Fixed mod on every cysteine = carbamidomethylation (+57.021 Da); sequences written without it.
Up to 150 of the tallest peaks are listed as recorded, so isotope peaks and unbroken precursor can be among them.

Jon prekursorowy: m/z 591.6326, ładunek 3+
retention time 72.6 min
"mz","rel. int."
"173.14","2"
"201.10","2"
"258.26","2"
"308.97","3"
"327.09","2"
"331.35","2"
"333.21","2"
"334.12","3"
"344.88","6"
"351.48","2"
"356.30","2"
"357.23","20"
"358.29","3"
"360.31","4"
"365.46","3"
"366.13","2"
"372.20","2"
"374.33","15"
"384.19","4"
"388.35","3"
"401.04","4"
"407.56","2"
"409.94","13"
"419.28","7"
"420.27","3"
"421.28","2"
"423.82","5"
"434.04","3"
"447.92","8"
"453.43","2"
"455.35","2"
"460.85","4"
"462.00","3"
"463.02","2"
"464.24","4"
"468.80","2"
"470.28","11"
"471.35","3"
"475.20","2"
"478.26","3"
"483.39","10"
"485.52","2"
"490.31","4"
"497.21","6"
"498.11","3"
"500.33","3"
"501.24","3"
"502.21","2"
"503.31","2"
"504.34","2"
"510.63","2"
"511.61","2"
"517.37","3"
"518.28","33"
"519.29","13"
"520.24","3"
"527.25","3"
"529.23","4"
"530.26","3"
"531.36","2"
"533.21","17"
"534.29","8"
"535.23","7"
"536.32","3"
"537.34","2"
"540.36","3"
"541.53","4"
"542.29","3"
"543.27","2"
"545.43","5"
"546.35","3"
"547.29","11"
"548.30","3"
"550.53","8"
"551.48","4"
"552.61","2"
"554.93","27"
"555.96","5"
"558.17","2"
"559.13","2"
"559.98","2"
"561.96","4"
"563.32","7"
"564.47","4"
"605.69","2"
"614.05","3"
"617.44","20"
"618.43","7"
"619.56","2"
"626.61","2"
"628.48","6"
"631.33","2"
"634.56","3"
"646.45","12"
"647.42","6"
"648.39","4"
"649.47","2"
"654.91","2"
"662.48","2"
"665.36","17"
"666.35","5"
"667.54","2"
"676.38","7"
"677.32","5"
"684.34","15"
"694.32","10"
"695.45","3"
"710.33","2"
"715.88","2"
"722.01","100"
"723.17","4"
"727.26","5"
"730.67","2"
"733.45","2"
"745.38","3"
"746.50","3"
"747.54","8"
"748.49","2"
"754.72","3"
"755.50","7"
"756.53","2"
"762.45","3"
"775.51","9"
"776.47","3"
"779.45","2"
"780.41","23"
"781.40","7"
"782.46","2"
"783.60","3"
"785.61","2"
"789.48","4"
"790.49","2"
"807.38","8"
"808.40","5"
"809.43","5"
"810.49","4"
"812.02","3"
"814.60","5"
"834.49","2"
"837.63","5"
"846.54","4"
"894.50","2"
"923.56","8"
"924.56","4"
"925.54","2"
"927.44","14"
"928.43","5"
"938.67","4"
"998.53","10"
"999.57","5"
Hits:
* RKYDIVAFDFPGCGK | near certain
Calculated monoisotopic mass: 1771.8716 Da; Precursor error: +2.5 ppm; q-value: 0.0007; Protein match: AB hydrolase-1 domain-containing protein (mhp126, Q601S5); Location: 48-62; Organism: Mesomycoplasma hyopneumoniae; Stretches of unproven order: R1-D4, P11-K15
Assignments:
518.28  y5
665.36  y6
780.41  y7
927.44  y8
998.53  y9
563.32  b4
676.38  b5
775.51  b6
846.54  b7
554.93  b9++
519.29  y5 M+1
666.35  y6 M+1
776.47  b6 M+1
781.40  y7 M+1
928.43  y8 M+1
999.57  y9 M+1

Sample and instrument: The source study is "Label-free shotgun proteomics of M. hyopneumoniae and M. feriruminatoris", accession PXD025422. The study's record names Mesomycoplasma hyopneumoniae 232 and Mycoplasma feriruminatoris. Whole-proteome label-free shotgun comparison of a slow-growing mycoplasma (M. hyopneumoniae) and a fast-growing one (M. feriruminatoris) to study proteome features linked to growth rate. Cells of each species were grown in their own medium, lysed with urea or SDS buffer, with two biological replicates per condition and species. Peptides were produced with trypsin as the protease. How were the spectra acquired? On LTQ Orbitrap Velos, using CID. Fragment tolerance: 0.5 m/z.